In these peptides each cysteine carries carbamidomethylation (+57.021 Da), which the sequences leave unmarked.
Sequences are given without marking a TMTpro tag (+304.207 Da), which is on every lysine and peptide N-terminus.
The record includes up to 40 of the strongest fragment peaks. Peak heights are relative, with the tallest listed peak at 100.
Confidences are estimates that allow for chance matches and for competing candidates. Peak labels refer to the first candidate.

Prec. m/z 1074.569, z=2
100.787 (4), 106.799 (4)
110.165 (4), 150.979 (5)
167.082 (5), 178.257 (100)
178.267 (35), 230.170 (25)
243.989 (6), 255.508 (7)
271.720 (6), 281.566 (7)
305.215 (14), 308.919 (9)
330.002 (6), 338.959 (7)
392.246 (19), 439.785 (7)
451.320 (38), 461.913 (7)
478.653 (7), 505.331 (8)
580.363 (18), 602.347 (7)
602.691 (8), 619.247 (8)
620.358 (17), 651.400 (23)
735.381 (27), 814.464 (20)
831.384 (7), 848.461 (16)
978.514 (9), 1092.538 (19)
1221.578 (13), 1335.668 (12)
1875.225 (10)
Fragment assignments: 451.320: y(1) | 580.363: y(2) | 651.400: y(3) | 814.464: y(4) | 392.246: b(1) | 505.331: b(2) | 620.358: b(3) | 735.381: b(4) | 848.461: b(5) | 1092.538: b(7) | 1221.578: b(8) | 602.347: b(3)-H2O | 305.215: cleaved tag
What it could be:
1. SIDDLEDELYAQ[Deamidated]K [99%]
Calculated monoisotopic mass: 2147.1131 Da | Intensity explained: 44% | Protein: Tropomyosin alpha-1 chain (Tpm1, P58771) | Stretches of unproven order: E6-D7

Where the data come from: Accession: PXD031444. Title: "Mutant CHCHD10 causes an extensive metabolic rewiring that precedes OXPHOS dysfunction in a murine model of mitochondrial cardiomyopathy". The sample comes from Mus musculus. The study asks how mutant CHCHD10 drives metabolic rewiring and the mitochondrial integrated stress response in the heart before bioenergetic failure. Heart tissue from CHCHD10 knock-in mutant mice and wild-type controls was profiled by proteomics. The sample: material: heart. The peptides come from proteins digested with trypsin. Instrument and fragmentation method: Orbitrap Fusion Lumos, HCD.